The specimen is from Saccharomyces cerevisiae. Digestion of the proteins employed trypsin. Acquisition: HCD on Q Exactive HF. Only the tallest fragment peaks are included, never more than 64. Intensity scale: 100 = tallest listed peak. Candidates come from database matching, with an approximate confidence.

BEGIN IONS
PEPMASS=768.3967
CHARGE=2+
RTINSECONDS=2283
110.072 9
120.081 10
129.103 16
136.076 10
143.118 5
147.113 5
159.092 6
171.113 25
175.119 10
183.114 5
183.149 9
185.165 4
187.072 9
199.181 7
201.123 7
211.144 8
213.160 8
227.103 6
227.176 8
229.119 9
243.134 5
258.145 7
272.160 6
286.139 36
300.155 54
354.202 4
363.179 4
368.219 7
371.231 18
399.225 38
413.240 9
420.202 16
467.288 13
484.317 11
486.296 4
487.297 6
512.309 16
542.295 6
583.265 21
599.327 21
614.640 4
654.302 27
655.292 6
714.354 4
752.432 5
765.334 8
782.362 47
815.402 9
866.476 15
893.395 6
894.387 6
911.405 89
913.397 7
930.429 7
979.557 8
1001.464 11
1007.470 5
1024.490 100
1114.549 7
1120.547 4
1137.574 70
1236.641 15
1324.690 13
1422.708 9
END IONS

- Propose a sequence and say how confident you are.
  IGEVLLEQAYGGMR
P(correct): 99%

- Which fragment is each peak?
  y9 (1024.490); y8 (911.405); y10 (1137.574); b3 (300.155); y7 (782.362); b4 (399.225); int(GEV) (286.139); y6 (654.302); b2 (171.113); y5 (583.265); a4 (371.231); y4 (420.202); b5 (512.309); y11 (1236.641); a5 (484.317); immonium Y (136.076); y1 (175.119); y13 (1422.708); int(GE) (187.072); int(EV) (229.119); y7-NH3 (765.334); int(LL) (227.176); int(VL) (213.160); int(LL-CO) (199.181); int(EV-CO) (201.123); y8-H2O (893.395); a3 (272.160); y9-NH3 (1007.470); a2 (143.118); int(LE) (243.134); int(VL-CO) (185.165); y10-NH3 (1120.547); y3 (363.179)

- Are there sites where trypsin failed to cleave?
  Missed sites: 0.

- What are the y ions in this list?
  y1, y3, y4, y5, y6, y7, y8, y9, y10, y11 and y13.